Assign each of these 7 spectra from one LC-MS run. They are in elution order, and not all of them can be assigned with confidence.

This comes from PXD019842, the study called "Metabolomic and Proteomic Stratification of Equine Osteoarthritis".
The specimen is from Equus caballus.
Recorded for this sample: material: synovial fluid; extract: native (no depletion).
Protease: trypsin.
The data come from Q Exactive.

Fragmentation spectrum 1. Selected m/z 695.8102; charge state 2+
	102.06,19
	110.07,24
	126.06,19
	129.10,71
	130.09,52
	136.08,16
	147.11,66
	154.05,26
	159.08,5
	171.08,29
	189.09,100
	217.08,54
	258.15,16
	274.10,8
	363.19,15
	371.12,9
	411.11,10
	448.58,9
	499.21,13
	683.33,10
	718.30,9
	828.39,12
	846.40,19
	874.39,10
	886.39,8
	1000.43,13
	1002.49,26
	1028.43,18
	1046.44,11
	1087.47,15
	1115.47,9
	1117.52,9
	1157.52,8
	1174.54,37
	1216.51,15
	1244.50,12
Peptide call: none found

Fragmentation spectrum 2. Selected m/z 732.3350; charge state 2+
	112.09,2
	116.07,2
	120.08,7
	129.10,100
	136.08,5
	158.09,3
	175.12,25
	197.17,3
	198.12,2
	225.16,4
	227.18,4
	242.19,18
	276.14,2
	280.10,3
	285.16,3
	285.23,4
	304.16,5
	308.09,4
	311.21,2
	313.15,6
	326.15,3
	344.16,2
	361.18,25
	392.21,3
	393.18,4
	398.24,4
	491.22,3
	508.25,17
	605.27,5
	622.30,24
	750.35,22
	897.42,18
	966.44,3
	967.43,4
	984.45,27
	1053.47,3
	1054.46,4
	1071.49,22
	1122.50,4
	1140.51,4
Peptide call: LKC(triox)SSFQNFGER (highly likely)
Mods: trioxidation on C3
Calculated monoisotopic mass: 1462.6511 Da
Cleavages seen: 10 of 11
Interpreted peaks:
112.09  imm. R-NH3
120.08  imm. F
158.09  y1-NH3
175.12  y1
225.16  b2-NH3
242.19  b2
276.14  internal FQ
280.10  internal KC(triox)
304.16  y2
344.16  y3-NH3
361.18  y3
393.18  b3
491.22  y4-NH3
508.25  y4
605.27  y5-NH3
622.30  y5
750.35  y6
897.42  y7
966.44  y8-H2O
967.43  y8-NH3
984.45  y8
1053.47  y9-H2O
1054.46  y9-NH3
1071.49  y9

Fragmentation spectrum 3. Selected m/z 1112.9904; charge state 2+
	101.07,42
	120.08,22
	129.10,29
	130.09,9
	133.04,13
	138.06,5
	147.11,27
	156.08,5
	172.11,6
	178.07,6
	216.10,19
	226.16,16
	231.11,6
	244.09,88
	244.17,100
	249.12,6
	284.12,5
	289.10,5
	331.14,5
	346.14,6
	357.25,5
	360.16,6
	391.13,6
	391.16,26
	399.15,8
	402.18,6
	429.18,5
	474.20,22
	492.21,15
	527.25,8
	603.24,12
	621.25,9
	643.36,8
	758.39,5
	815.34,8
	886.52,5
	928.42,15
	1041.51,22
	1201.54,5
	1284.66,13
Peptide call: (cam)-ADFTEC(cam)C(cam)PADDKAGC(cam)LIPK (more likely than not)
Interpreted peaks:
101.07  a1
120.08  imm. F
129.10  y1-H2O
130.09  y1-NH3
133.04  imm. C(cam)
147.11  y1
216.10  a2
226.16  y2-H2O
231.11  internal FT-H2O
244.09  b2
244.17  y2
249.12  internal FT
284.12  internal PAD
289.10  internal AGC(cam)
331.14  internal GC(cam)L
357.25  y3
391.13  internal TEC(cam)
391.16  b3
399.15  internal PADD
402.18  internal AGC(cam)L
474.20  b4-H2O
492.21  b4
527.25  internal PADDK
603.24  b5-H2O
621.25  b5
886.52  y8
1284.66  y12

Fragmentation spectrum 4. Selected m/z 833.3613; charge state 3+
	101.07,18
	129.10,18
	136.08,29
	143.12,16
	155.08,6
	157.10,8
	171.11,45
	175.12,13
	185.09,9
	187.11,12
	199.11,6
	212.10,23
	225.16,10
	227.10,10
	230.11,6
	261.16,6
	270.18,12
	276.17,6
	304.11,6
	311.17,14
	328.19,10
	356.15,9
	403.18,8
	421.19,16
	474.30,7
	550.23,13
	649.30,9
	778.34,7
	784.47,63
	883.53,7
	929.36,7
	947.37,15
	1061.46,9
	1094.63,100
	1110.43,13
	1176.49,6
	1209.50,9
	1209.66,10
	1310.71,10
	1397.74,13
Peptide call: (cam)-ATFGC(cam)HDTYVLDGPEEVEC(cam)NK (more likely than not)
Interpreted peaks:
101.07  a1
129.10  y1-H2O
136.08  imm. Y
212.10  b2-H2O
230.11  b2
261.16  y2
328.19  internal VLD
356.15  internal PEE
421.19  y3
550.23  y4
649.30  y5
778.34  y6
929.36  b8-H2O
947.37  b8
1061.46  y9
1110.43  b9
1176.49  y10
1209.50  b10

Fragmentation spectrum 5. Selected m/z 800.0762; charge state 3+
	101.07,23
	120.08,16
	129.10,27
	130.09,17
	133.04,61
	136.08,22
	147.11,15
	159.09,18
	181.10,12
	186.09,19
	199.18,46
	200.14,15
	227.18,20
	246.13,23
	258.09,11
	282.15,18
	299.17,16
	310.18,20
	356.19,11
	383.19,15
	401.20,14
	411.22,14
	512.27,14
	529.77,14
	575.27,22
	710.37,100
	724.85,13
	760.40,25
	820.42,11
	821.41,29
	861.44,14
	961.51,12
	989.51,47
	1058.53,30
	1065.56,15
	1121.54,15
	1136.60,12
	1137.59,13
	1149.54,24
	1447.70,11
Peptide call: LLFRDDTQC(cam)LANLQPTTTYK (almost certain)
Mods: carbamidomethylation on C9
Calculated monoisotopic mass: 2397.1998 Da
Cleavages seen: 13 of 19
Interpreted peaks:
101.07  imm. Q
120.08  imm. F
129.10  y1-H2O
130.09  y1-NH3
133.04  imm. C(cam)
136.08  imm. Y
147.11  y1
186.09  internal AN
199.18  a2
227.18  b2
299.17  internal LAN
310.18  y2
356.19  internal NLQ
401.20  internal PTTT
411.22  y3
512.27  y4
575.27  b9++
710.37  y6
760.40  b6
820.42  y7-H2O
821.41  y7-NH3
861.44  b7
961.51  a8
989.51  b8
1065.56  y9
1121.54  a9
1136.60  y10
1137.59  y10 M+1
1149.54  b9
1447.70  b12

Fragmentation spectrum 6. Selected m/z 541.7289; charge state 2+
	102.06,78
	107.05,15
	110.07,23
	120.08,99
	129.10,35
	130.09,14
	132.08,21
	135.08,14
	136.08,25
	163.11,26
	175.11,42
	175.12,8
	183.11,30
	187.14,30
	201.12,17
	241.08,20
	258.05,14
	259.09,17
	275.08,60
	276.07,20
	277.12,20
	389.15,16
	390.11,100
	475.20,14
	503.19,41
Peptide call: NC(cam)DLFEEVG (almost certain)
Mods: carbamidomethylation on C2
Calculated monoisotopic mass: 1081.4386 Da
Cleavages seen: 4 of 8
Interpreted peaks:
102.06  imm. E
120.08  imm. F
175.11  y2
241.08  internal EE-H2O
258.05  b2-NH3
259.09  internal EE
275.08  b2
276.07  internal C(cam)D
277.12  internal FE
389.15  internal C(cam)DL
390.11  b3
475.20  a4
503.19  b4

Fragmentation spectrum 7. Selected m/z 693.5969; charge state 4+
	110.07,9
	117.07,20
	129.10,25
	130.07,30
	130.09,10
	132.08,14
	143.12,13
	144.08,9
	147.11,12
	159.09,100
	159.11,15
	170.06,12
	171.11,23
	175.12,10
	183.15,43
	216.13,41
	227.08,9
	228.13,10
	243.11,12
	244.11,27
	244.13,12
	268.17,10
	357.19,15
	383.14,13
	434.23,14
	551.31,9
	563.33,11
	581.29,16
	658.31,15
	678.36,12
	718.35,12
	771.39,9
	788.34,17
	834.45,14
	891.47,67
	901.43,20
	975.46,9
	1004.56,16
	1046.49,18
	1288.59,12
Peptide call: (cam)-SVDGKEDLIWGLLNQAQEHFGTEK (about even)
Interpreted peaks:
110.07  imm. H
117.07  a1
129.10  y1-H2O
130.09  y1-NH3
143.12  internal GL-CO
147.11  y1
159.09  imm. W
171.11  internal GL
216.13  a2
228.13  internal LN
243.11  internal NQ
244.11  internal WG
244.13  b2
357.19  internal IWG
434.23  y4
581.29  y5
718.35  y6
788.34  b7
901.43  b8
975.46  y8
1046.49  y9
1288.59  y11